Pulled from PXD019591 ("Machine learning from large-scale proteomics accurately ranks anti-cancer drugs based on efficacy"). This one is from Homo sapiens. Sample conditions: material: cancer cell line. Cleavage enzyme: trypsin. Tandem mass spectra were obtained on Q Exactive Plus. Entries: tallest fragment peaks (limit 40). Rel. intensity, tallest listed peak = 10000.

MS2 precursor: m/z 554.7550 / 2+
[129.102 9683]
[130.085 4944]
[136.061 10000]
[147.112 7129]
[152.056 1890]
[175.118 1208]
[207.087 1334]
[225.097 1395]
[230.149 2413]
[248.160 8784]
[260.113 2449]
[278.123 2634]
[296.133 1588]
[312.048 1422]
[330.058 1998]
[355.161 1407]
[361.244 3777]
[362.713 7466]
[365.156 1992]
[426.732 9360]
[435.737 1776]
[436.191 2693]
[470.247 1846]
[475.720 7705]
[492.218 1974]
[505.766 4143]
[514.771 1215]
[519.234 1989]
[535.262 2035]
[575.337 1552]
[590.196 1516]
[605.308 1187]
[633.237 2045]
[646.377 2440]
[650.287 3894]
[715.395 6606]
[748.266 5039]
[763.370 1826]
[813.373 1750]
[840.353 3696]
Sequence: ASHS[Phospho]AVDITK 99%
Modified residues: phosphorylation on S4; Formula: C43H74N13O19P; Theoretical neutral mass: 1107.4962 Da; Precursor mass error: -0.6 ppm; Matched intensity: 72%; Bonds covered: 9 of 9; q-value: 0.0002; From protein: Gephyrin (GPHN, Q9NQX3); Location: 302-311; Measured neutral mass: 1107.495 Da
Fragment matches:
[129.102 9683] = y(1)-H2O
[130.085 4944] = y(1)-NH3
[136.061 10000] = unassigned
[147.112 7129] = y(1)
[152.056 1890] = unassigned
[175.118 1208] = unassigned
[207.087 1334] = int(SH-H2O)
[225.097 1395] = int(SH)
[230.149 2413] = y(2)-H2O
[248.160 8784] = y(2)
[260.113 2449] = unassigned
[278.123 2634] = b(3)-H2O
[296.133 1588] = b(3)
[312.048 1422] = unassigned
[330.058 1998] = unassigned
[355.161 1407] = unassigned
[361.244 3777] = y(3)
[362.713 7466] = unassigned
[365.156 1992] = b(4)-H3PO4
[426.732 9360] = y(8)-H3PO4++
[435.737 1776] = unassigned
[436.191 2693] = b(5)-H3PO4
[470.247 1846] = y(9)-H3PO4++
[475.720 7705] = y(8)++
[492.218 1974] = unassigned
[505.766 4143] = prec-H3PO4++
[514.771 1215] = unassigned
[519.234 1989] = y(9)++
[535.262 2035] = b(6)-H3PO4
[575.337 1552] = y(5)
[590.196 1516] = unassigned
[605.308 1187] = unassigned
[633.237 2045] = b(6)
[646.377 2440] = y(6)
[650.287 3894] = b(7)-H3PO4
[715.395 6606] = y(7)-H3PO4
[748.266 5039] = b(7)
[763.370 1826] = b(8)-H3PO4
[813.373 1750] = y(7)
[840.353 3696] = unassigned